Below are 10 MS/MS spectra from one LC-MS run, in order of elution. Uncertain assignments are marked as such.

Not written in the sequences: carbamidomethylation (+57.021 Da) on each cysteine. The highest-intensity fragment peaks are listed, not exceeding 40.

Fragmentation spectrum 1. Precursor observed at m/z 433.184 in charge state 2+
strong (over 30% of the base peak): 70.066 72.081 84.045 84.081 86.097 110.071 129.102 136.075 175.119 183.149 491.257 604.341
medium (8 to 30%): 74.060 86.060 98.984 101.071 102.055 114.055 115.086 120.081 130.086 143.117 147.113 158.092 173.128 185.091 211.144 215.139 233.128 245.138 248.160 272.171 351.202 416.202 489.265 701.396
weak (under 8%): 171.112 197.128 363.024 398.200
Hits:
- (ac)-AEDMETK: 90%
Intensity explained: 30%
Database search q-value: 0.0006
Source protein: Cytochrome c oxidase subunit 6B1 (COX6B1, P14854)
Order not fixed by the main ion series: E2-E5
Peak assignments: 74.06 [imm T]; 84.05 [imm E-H2O]; 84.08 [imm K-NH3]; 86.06 [a1]; 102.06 [imm E]; 114.06 [b1]; 129.10 [y1-H2O]; 130.09 [y1-NH3]; 147.11 [y1]; 248.16 [y2]

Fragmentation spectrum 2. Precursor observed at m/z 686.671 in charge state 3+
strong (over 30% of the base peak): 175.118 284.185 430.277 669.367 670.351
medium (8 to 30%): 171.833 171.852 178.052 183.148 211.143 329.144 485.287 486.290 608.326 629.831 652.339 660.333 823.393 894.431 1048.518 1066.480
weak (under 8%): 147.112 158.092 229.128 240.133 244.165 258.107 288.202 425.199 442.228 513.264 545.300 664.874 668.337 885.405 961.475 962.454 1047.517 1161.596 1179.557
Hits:
- QKQASHAQLGDAYDQEIR: 90%
Intensity explained: 18%
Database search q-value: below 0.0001
Source protein: Neurofilament medium polypeptide (NEFM, P07197)
Order not fixed by the main ion series: Q1-Q8, G10-D11, Q15-E16
Peak assignments: 158.09 [y1-NH3]; 175.12 [y1]; 240.13 [b2-NH3]; 288.20 [y2]; 545.30 [y4]; 660.33 [y5]; 823.39 [y6]; 894.43 [y7]; 1066.48 [y9]; 1179.56 [y10]

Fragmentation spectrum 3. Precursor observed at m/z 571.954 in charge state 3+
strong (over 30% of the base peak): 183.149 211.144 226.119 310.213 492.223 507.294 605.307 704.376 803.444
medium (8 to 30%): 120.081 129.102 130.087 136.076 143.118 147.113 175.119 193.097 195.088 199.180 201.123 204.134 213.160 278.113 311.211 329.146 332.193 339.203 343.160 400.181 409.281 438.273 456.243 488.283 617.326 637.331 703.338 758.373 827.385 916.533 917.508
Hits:
- TPLERDDLHESVFR: 90%
Intensity explained: 7%
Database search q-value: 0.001
Source protein: Dystonin (DST, Q03001)
Order not fixed by the main ion series: T1-P2, L3-D7, L8-H9, E10-F13
Peak assignments: 120.08 [imm F]; 175.12 [y1]; 637.33 [y5]; 758.37 [y12 2+]; 827.39 [b7]
Likely interfering peptide: GAPLVVICQGK/2 at m/z 571.32, with 147.11 [y1]; 204.13 [y2]; 226.12 [b3]; 332.19 [y3]; 339.20 [b4]; 438.27 [b5]; 492.22 [y4]; 605.31 [y5]; 704.38 [y6]; 803.44 [y7]; 916.53 [y8]

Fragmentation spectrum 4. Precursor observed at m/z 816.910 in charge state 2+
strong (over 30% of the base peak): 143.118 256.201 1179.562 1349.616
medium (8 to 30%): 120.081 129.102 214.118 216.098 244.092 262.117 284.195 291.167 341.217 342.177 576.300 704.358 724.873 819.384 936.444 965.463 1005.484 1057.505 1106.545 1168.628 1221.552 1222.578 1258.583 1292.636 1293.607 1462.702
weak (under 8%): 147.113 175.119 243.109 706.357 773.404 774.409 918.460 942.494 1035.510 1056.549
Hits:
- NRPTSISWDGLDSGK: 90%
Intensity explained: 8%
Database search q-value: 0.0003
Source protein: Phosphatidylethanolamine-binding protein 1 (PEBP1, P30086)
Order not fixed by the main ion series: N1-W8, G10-D12, S13-G14
Peak assignments: 129.10 [y1-H2O]; 147.11 [y1]; 291.17 [y3]; 576.30 [y6]; 942.49 [b8]; 1057.51 [b9]

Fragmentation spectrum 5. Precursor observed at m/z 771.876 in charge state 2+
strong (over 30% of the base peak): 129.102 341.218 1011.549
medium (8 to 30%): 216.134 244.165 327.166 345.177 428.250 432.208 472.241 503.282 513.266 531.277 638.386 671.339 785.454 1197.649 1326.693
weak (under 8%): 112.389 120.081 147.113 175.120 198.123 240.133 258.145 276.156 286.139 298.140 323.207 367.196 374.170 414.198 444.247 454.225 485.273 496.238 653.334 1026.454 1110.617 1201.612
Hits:
- DRYDSFIELQEK: 90%
Intensity explained: 13%
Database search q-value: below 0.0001
Source protein: Phenylalanine--tRNA ligase beta subunit (FARSB, Q9NSD9)
Order not fixed by the main ion series: D1-E8, L9-Q10
Peak assignments: 120.08 [imm F]; 129.10 [y1-H2O]; 147.11 [y1]; 258.15 [y2-H2O]; 276.16 [y2]; 1026.45 [b8]
Likely interfering peptide: SKESVPEFPLSPPK/2 at m/z 771.42, with 216.13 [b2]; 244.17 [y2]; 341.22 [y3]; 345.18 [b3]; 428.25 [y4]; 432.21 [b4]; 531.28 [b5]; 638.39 [y6]; 785.45 [y7]; 1011.55 [y9]; 1110.62 [y10]; 1197.65 [y11]; 1201.61 [b11]; 1326.69 [y12]

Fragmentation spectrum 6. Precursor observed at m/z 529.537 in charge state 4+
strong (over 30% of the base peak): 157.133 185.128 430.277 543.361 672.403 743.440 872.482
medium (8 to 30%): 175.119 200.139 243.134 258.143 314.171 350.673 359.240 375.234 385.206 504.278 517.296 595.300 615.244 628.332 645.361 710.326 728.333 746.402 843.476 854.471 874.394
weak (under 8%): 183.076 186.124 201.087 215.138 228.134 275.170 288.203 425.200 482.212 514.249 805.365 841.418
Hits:
- QLGITNVLSLFCAALTEHK: 60%
- anything else: 40%
Peak assignments: 314.17 [y5 2+]; 595.30 [y10 2+]
Likely interfering peptide: ALEAELAALR/2 at m/z 528.81, with 175.12 [y1]; 185.13 [b2]; 288.20 [y2]; 359.24 [y3]; 385.21 [b4]; 430.28 [y4]; 514.25 [b5]; 543.36 [y5]; 672.40 [y6]; 743.44 [y7]; 872.48 [y8]

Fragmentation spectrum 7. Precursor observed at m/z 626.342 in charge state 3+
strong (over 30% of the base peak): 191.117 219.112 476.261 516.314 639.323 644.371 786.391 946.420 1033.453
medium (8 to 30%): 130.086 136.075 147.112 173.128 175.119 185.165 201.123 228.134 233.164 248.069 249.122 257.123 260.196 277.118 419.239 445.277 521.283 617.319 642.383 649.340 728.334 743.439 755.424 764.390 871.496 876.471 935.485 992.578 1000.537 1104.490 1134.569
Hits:
- SKGIYQSLEGAVQAGQLK: 99%
Intensity explained: 31%
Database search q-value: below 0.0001
Source protein: Plectin (PLEC, Q15149)
Order not fixed by the main ion series: S1-S7, G10-A11, G15-Q16
Peak assignments: 130.09 [y1-NH3]; 136.08 [imm Y]; 147.11 [y1]; 228.13 [internal-GAV]; 257.12 [internal-QAG]; 260.20 [y2]; 445.28 [y4]; 516.31 [y5]; 617.32 [b12 2+]; 644.37 [y6]; 743.44 [y7]; 764.39 [b7]; 871.50 [y9]; 1000.54 [y10]; 1134.57 [b11]
Likely interfering peptide: FASCFYGPFR/2 at m/z 626.28, with 175.12 [y1]; 219.11 [b2]; 419.24 [y3]; 476.26 [y4]; 639.32 [y5]; 786.39 [y6]; 946.42 [y7]; 1033.45 [y8]; 1104.49 [y9]

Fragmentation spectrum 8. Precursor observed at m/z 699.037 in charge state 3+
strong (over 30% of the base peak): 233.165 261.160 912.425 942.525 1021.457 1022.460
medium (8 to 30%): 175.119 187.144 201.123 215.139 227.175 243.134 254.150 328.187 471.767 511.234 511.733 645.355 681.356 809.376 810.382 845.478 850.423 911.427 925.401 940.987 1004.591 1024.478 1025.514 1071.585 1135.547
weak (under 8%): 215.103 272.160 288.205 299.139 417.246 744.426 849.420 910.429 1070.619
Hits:
- TIEDEDLKFPLIYGEGKK: 60%
- anything else: 40%
Peak assignments: 187.14 [a2]; 215.14 [b2]; 681.36 [y6]; 940.99 [y16 2+]; 1004.59 [y9]

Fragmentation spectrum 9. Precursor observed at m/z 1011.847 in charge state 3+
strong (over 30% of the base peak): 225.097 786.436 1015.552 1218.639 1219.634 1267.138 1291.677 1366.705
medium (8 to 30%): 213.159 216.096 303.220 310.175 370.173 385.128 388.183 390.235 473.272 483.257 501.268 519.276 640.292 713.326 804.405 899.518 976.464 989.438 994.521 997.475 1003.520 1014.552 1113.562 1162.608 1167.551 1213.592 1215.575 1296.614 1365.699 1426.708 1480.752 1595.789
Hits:
- TAASGIPYHSEVPVSLKEAVCEVALDYK: 90%
Intensity explained: 29%
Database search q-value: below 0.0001
Source protein: Spectrin beta chain, non-erythrocytic 1 (SPTBN1, Q01082)
Order not fixed by the main ion series: T1-G5, P7-V12, P13-K17, E18-V20, C21-D26, Y27-K28
Peak assignments: 216.10 [internal-ASG]; 310.18 [y2]; 370.17 [b5-H2O]; 388.18 [b5]; 473.27 [a6]; 483.26 [b6-H2O]; 501.27 [b6]; 640.29 [y11-NH3 2+]; 713.33 [internal-PYHSEV]; 804.41 [y14-NH3 2+]; 997.48 [y8]; 1213.59 [b12]; 1267.14 [y22 2+]; 1296.61 [y11]
Likely interfering peptide: LVSQDNFGFDLPAVEAATK/2 at m/z 1011.51, with 213.16 [b2]; 390.24 [y4]; 519.28 [y5]; 786.44 [y8]; 899.52 [y9]; 1014.55 [y10]; 1218.64 [y12]; 1365.70 [y13]

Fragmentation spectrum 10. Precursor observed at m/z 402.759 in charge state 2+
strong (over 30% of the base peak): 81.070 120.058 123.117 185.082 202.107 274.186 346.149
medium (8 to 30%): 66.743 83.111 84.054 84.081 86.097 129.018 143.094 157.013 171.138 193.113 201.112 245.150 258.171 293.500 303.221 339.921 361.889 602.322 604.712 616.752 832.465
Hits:
- ALKAFVR: 60%
- anything else: 40%
Peak assignments: 84.08 [imm K-NH3]; 86.10 [imm L/I]; 274.19 [y2]

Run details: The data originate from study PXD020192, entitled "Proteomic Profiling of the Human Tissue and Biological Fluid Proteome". Sample from Homo sapiens. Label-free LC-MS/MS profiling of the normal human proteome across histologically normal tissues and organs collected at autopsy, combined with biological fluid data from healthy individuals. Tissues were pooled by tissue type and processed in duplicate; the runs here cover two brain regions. Recorded for this sample: material: frontal cortex; clinical group: normal. Cleaved with trypsin. The instrument was Q Exactive HF, and the fragmentation method was HCD.